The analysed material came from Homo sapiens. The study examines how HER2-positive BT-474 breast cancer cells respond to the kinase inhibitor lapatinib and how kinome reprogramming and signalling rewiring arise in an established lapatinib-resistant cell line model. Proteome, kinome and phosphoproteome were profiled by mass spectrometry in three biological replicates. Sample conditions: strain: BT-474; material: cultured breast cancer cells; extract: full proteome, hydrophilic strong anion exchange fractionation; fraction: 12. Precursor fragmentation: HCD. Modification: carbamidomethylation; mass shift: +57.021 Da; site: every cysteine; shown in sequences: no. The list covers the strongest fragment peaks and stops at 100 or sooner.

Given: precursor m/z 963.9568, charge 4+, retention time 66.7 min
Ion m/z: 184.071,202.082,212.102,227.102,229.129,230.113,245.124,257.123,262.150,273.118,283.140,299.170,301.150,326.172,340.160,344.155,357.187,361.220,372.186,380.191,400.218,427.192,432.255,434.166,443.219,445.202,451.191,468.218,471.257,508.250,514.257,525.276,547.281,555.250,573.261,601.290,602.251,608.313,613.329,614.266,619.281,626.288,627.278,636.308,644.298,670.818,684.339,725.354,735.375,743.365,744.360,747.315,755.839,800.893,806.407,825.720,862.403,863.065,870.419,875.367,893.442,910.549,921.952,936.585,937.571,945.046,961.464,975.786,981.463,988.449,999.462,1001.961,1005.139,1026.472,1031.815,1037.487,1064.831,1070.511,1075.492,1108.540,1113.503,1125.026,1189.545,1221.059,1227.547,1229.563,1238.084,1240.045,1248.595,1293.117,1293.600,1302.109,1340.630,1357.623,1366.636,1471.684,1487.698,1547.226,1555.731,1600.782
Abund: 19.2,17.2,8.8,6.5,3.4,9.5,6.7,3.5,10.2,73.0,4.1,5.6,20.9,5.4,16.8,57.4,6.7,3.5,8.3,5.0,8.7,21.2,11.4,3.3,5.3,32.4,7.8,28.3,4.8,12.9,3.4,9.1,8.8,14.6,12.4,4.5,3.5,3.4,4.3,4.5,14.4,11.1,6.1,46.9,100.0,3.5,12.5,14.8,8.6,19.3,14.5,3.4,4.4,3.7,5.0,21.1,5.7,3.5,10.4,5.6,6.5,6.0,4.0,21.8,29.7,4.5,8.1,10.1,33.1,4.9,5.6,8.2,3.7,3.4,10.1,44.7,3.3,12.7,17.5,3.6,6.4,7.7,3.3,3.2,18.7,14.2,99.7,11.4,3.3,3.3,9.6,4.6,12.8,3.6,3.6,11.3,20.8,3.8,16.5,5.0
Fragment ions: 262.150 y2; 361.220 y3; 432.255 y4; 547.281 y5; 684.339 y6; 870.419 y7; 999.462 y8; 1113.503 y9; 1227.547 y10; 1340.630 y11; 670.818 y11++; 1487.698 y12; 744.360 y12++; 1600.782 y13; 800.893 y13++; 921.952 y15++; 1001.961 y16++; 1075.492 y17++; 1125.026 y18++; 1189.545 y19++; 1238.084 y20++; 825.720 y20+++; 1302.109 y21++; 1471.684 y24++; 981.463 y24+++; 1005.139 y25+++; 1555.731 y26++; 1037.487 y26+++; 1070.511 y27+++; 202.082 b2; 273.118 b3; 344.155 b4; 445.202 b5; 573.261 b6; 644.298 b7; 743.365 b8; 1229.563 y20-NH3++; 1293.600 y21-NH3++; 1357.623 y22-NH3++; 1547.226 y26-NH3++; 184.071 b2-H2O; 427.192 b5-H2O; 555.250 b6-H2O; 626.288 b7-H2O; 627.278 b7-NH3; 725.354 b8-H2O; 893.442 b10-H2O; 245.124 a3; 212.102 PN internal; 227.102 PE internal; 229.129 QQ-CO internal; 230.113 TQ internal; 257.123 QQ internal; 283.140 APN internal; 299.170 QAV internal; 301.150 ATQ internal; 326.172 PEV internal; 340.160 PNQ internal; 372.186 AATQ internal; 380.191 PAPN internal; 400.218 TQAV internal; 468.218 PNQQ internal; 508.250 PAPNQ internal; 636.308 PAPNQQ internal; 747.315 PEVFCN internal
Shortlist:
#1 [+43.0058]-SAAATQAVPAPNQQPEVFCNQIFINNEWHDAVSR (0.99)
PTMs: carbamylation on the N-terminus
Mass error: -2.4 ppm
Backbone bonds with an ion: 28 of 33
Precursor neutral mass: 3851.798 Da
Order taken from the database: S1-A2, P11-Q13, N20-Q21, S33-R34